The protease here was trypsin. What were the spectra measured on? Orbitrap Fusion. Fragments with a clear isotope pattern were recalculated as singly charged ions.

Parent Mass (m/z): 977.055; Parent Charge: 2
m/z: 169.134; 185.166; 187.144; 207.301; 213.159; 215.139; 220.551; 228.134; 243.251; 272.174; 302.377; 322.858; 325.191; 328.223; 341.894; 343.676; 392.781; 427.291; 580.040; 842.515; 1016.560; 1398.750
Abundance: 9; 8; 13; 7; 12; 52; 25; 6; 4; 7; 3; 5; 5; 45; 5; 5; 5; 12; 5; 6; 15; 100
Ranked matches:
- TLLVQPVADSSGVITLSPR | 0.90
Explained intensity: 78% | Bond coverage: 7 of 18 | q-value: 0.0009
Ion assignments:
m/z 1398.750: y14
m/z 215.139: b2
m/z 328.223: b3
m/z 1016.560: y10
m/z 187.144: a2
m/z 427.291: b4
m/z 213.159: internal LV
m/z 185.166: internal LV-CO
m/z 272.174: y2
m/z 842.515: y8
m/z 228.134: internal VQ